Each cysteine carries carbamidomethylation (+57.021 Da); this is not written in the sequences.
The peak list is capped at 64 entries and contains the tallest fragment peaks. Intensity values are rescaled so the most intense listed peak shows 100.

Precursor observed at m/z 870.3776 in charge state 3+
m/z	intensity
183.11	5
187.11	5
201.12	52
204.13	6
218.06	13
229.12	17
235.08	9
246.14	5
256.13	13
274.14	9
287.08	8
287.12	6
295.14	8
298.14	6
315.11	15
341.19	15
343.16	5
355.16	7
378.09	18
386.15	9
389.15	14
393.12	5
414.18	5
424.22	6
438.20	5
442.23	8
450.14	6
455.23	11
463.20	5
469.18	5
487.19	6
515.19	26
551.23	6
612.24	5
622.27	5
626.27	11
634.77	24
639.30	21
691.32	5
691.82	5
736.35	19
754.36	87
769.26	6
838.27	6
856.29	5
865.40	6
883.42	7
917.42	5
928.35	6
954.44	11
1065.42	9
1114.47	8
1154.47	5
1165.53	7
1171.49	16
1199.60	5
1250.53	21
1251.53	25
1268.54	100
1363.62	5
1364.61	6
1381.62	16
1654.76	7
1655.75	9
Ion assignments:
204.13 → y2 +GK
341.19 → y3 +H
455.23 → y4 +N
754.36 → y6 +PW(ox)
954.44 → y8 +AE
1114.47 → y9 +C
1171.49 → y10 +G
1268.54 → y11 +P
634.77 → y11^2+
1381.62 → y12 +L
691.32 → y12^2+
1654.76 → y15 +SSV
229.12 → b2 +DL
389.15 → b3 +C
769.26 → b6 +GCY
856.29 → b7 +S
187.11 → y2-NH3
438.20 → y4-NH3
865.40 → y7-H2O
1154.47 → y10-NH3
1250.53 → y11-H2O
1251.53 → y11-NH3
626.27 → y11-NH3^2+
1363.62 → y12-H2O
838.27 → b7-H2O
201.12 → a2
218.06 → internal-CG
256.13 → internal-SVS-H2O
274.14 → internal-SVS
298.14 → internal-AEP
315.11 → internal-PGC
378.09 → internal-CGC
386.15 → internal-PGCA
414.18 → internal-PW(ox)N
515.19 → internal-PGCAE
551.23 → internal-PW(ox)NH
612.24 → internal-PGCAEP
691.82 → y12^2+ 13C
Possible sequences:
  DLCGCYSVSSVLPGCAEPW(ox)NHGK (leaning, 65%)
  DLCGCYSVSSVLPGCAEP(ox)WNHGK (doubtful, 5%)
  another sequence or form (doubtful, 30%)
The fragments leave the site open.
Precursor neutral mass: 2608.111 Da

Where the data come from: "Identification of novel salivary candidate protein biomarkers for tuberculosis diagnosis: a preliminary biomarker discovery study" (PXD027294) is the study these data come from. Sampled organism(s): Homo sapiens. The sample: material: saliva. Proteolysis was carried out with trypsin. How were the spectra acquired? On Q Exactive, using HCD.